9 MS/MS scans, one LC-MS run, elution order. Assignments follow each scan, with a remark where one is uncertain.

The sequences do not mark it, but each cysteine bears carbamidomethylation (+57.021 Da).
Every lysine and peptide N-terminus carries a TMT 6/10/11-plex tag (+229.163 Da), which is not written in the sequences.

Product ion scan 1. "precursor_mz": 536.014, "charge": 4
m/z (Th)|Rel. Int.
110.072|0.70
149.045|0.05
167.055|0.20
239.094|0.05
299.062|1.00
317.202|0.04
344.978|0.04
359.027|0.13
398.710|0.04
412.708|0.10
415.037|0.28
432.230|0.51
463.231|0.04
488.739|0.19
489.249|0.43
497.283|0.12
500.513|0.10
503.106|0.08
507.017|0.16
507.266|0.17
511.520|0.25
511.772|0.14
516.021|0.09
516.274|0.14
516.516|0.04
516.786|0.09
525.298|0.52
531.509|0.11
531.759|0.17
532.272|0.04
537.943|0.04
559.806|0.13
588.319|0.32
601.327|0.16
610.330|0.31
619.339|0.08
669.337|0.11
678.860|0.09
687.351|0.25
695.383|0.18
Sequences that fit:
* SN[+0.9840]GPT[+79.9663]HTSPTRPTPQPR [30%]
Measured neutral mass: 2140.027 Da
Fragment matches: H immonium at 110.072 | y9^2+ at 525.298 | b2 at 432.230 | b3 at 489.249 | y11-18^2+ at 610.330 | precursor-98^4+ at 511.520 | y6 at 695.383 | precursor-17^4+ at 531.759 | precursor-98^4+ isotope at 511.772 | y10-18^2+ at 559.806 | y4 at 497.283 | b5-98 at 669.337 | precursor-18^4+ at 531.509 | y9-17^2+ at 516.786 | y12-18^2+ at 678.860 | y11^2+ at 619.339 | b1 at 317.202

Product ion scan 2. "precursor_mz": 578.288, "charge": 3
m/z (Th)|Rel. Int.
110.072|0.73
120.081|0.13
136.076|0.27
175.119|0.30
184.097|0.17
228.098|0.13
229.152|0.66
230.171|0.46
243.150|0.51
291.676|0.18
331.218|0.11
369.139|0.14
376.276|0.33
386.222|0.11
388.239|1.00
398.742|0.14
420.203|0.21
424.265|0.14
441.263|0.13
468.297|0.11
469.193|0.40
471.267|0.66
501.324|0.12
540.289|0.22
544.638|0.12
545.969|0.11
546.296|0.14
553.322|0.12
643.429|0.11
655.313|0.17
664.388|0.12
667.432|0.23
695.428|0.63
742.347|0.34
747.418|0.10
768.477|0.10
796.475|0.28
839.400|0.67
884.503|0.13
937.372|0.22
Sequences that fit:
* GTPPLTPSDS[+79.9663]PQAR [99%]
Modified residues: phosphorylation on S10
Backbone bonds with an ion: 5 of 13
Measured neutral mass: 1731.842 Da
Fragment matches: b2 at 388.239 | y8-98 at 839.400 | y4 at 471.267 | b5 at 695.428 | cleaved tag at 230.171 | y8^2+ at 469.193 | y7-98 at 742.347 | y1 at 175.119 | b6 at 796.475 | a5 at 667.432 | y8 at 937.372 | y5-98 at 540.289 | y8-98^2+ at 420.203 | y6-98 at 655.313 | a6 at 768.477

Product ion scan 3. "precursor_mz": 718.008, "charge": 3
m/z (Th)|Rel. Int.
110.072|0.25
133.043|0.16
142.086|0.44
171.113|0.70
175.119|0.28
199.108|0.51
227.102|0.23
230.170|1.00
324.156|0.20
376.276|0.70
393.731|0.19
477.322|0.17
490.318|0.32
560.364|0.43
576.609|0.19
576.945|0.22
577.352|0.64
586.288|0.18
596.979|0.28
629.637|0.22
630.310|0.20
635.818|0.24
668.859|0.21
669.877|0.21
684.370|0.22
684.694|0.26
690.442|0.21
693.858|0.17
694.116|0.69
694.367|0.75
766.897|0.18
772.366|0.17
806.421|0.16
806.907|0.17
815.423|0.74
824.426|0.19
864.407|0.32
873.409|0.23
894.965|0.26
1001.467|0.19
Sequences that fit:
* DIY[+79.9663]M[+15.9949]SPPAWTGSSGK at M+1 [10%]
* DIYM[+15.9949]S[+79.9663]PPAWTGSSGK at M+1 [5%]
* EVQGNESDLFMSYFTR [5%]
Measured neutral mass: 2151.002 Da (M+1 peak)
Fragment matches under the best match: cleaved tag at 230.170 | y1 at 376.276

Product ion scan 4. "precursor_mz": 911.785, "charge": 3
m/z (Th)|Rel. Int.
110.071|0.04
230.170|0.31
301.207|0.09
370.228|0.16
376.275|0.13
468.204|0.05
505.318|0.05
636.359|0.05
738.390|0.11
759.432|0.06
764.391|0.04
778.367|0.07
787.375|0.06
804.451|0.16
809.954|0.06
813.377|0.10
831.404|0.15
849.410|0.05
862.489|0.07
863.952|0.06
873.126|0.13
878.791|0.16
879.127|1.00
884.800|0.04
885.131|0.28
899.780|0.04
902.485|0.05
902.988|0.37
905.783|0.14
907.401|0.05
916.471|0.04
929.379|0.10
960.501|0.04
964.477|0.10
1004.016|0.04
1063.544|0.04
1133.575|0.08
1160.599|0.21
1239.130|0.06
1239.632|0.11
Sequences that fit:
* AS[+79.9663]GTTSN[+0.9840]GETKPVCPAMEK [90%]
Modified residues: phosphorylation on S2 and deamidation on N7
Backbone bonds with an ion: 14 of 18
Measured neutral mass: 2732.333 Da
Fragment matches: precursor-98^3+ at 879.127 | y12^2+ at 902.988 | cleaved tag at 230.170 | y8 at 1160.599 | b2-98 at 370.228 | y5 at 804.451 | b7-98 at 831.404 | precursor-18^3+ at 905.783 | y1 at 376.275 | b11-98^2+ at 738.390 | y6 at 964.477 | b7 at 929.379 | b1 at 301.207 | y17^2+ at 1133.575 | b11-18^2+ at 778.367 | y10^2+ at 809.954 | b11^2+ at 787.375 | y9^2+ at 759.432 | y2 at 505.318 | y3 at 636.359 | b2 at 468.204 | y13^2+ at 960.501 | y14^2+ at 1004.016 | b14-98^2+ at 916.471 | y7 at 1063.544

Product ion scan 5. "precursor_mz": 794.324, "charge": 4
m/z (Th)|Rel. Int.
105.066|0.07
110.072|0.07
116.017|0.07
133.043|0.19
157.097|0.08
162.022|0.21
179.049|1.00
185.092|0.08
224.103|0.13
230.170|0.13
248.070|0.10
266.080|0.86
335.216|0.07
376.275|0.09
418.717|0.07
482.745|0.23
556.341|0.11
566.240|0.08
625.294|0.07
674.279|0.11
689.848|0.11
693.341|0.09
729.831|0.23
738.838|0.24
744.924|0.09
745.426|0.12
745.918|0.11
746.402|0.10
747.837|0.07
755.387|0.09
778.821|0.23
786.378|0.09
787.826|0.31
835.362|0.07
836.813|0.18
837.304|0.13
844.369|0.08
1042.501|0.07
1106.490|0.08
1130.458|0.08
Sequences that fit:
* S[+79.9663]RTLS[+79.9663]QS[+79.9663]SESGTLPSGPPGHTM[+15.9949]EVSC [35%]
* SRT[+79.9663]LS[+79.9663]QS[+79.9663]SESGTLPSGPPGHTM[+15.9949]EVSC [20%]
* S[+79.9663]RTLS[+79.9663]QSS[+79.9663]ESGTLPSGPP[+15.9949]GHTMEVSC [10%]
* S[+79.9663]RTLS[+79.9663]QSS[+79.9663]ESGTLPSGPPGHTM[+15.9949]EVSC [5%]
Measured neutral mass: 3173.267 Da
Fragment matches under the best match: y1 at 179.049 | y2 at 266.080 | b6-98^2+ at 482.745 | C(cam) immonium at 133.043 | b12-18^2+ at 836.813 | cleaved tag at 230.170 | b12-17^2+ at 837.304 | b3-98 at 556.341 | b9-98^2+ at 674.279 | y2-18 at 248.070 | internal PS at 185.092 | internal PS-28 at 157.097 | y10 at 1130.458 | b7-98^2+ at 566.240 | b5-98^2+ at 418.717 | b4-98^2+ at 335.216 | H immonium at 110.072

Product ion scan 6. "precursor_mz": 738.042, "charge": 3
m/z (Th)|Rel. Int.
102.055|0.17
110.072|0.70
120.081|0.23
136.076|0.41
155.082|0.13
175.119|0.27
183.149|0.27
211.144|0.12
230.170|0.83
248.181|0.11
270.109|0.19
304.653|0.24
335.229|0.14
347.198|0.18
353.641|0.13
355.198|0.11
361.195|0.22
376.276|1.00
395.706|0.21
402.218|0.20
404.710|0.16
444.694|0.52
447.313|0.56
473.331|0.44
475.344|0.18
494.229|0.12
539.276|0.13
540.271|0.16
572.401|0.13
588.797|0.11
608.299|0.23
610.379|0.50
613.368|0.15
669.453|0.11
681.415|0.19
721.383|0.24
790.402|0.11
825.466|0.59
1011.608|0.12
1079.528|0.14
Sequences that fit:
* GDHS[+79.9663]ISVN[+0.9840]GPLSGAYAK [90%]
Modified residues: phosphorylation on S4 and deamidation on N8
Backbone bonds with an ion: 8 of 16
Measured neutral mass: 2211.104 Da
Fragment matches: y1 at 376.276 | cleaved tag at 230.170 | H immonium at 110.072 | y6 at 825.466 | y2 at 447.313 | b6-18^2+ at 444.694 | y3 at 610.379 | Y immonium at 136.076 | internal PL-28 at 183.149 | b5-98 at 721.383 | b4-98^2+ at 304.653 | b4-98 at 608.299 | b5-98^2+ at 361.195 | b2 at 402.218 | internal N[+0.9840]GP at 270.109 | y4 at 681.415 | b6-98^2+ at 404.710 | b9-98^2+ at 540.271 | b9-98 at 1079.528 | b4^2+ at 353.641 | internal GP at 155.082 | b3 at 539.276 | internal PL at 211.144 | b7-18^2+ at 494.229 | internal GPLS at 355.198 | b10-98^2+ at 588.797

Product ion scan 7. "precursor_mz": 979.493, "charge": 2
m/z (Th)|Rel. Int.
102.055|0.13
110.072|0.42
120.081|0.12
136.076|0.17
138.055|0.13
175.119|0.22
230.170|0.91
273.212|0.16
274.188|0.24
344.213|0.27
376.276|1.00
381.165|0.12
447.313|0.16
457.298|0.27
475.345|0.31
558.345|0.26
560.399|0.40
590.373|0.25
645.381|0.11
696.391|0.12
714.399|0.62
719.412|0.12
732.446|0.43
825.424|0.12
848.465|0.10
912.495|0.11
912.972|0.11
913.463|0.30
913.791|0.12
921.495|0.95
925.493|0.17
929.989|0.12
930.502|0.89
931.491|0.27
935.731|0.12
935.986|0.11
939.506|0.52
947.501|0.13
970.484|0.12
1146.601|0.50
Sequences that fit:
* NLTSS[+79.9663]PAMN[+0.9840]GDLAK [90%]
Modified residues: phosphorylation on S5 and deamidation on N9
Backbone bonds with an ion: 9 of 13
Measured neutral mass: 1956.971 Da
Fragment matches: y1 at 376.276 | cleaved tag at 230.170 | precursor-98^2+ at 930.502 | b5-98 at 714.399 | y9 at 1146.601 | y5 at 732.446 | y3 at 560.399 | b1 at 344.213 | b2 at 457.298 | b3 at 558.345 | y2 at 447.313 | precursor-18^2+ at 970.484 | b4 at 645.381

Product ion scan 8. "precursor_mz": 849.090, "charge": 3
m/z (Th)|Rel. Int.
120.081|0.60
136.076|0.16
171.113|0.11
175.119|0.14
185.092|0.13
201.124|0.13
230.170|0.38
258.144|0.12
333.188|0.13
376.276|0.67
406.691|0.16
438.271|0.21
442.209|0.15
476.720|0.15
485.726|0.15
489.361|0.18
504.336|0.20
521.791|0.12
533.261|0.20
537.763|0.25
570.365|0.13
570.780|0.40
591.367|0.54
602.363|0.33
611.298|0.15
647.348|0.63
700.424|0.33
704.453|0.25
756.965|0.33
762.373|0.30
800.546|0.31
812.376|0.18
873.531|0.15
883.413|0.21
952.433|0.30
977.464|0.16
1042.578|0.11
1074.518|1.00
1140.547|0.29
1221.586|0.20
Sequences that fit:
* SQS[+79.9663]TVASLGLAFPSQN[+0.9840]GSAVASR [90%]
Modified residues: phosphorylation on S3 and deamidation on N16
Backbone bonds with an ion: 10 of 22
Measured neutral mass: 2544.248 Da
Fragment matches: y11 at 1074.518 | y7 at 647.348 | F immonium at 120.081 | cleaved tag at 230.170 | b7-18 at 952.433 | y8 at 762.373 | b9 at 1140.547 | y11^2+ at 537.763 | b6 at 883.413 | y12 at 1221.586 | b5 at 812.376 | y10 at 977.464 | y12^2+ at 611.298 | y1 at 175.119 | y3 at 333.188 | internal PS at 185.092 | internal TV at 201.124 | internal VAS at 258.144 | b9-98 at 1042.578 | internal VA at 171.113

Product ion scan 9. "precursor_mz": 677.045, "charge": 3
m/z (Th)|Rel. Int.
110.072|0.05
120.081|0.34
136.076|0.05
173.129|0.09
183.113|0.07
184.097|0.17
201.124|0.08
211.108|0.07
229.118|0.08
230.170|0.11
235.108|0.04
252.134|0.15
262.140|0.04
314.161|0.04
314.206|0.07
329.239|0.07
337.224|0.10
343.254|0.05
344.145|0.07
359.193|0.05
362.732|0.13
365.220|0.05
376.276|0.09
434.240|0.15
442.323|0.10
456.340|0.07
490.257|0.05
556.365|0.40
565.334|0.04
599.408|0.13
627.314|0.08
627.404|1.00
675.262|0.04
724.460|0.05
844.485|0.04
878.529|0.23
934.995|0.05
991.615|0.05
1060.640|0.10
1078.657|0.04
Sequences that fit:
* LSSEYEVIKSTASR at M+1 [60%]
Measured neutral mass: 2028.113 Da (M+1 peak)
Fragment matches: y6 at 878.529 | y5-18^2+ at 252.134 | y4 at 434.240 | cleaved tag at 230.170 | b1 at 343.254 | Y immonium at 136.076 | y7 at 991.615

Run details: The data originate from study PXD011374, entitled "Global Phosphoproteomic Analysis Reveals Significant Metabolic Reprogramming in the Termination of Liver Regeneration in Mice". The origin of the sample is Mus musculus. The sample: material: liver; extract: phosphopeptides (IMAC enrichment). Proteolysis was carried out with trypsin. The measurements used Q Exactive Plus as the mass spectrometer and HCD for fragmentation.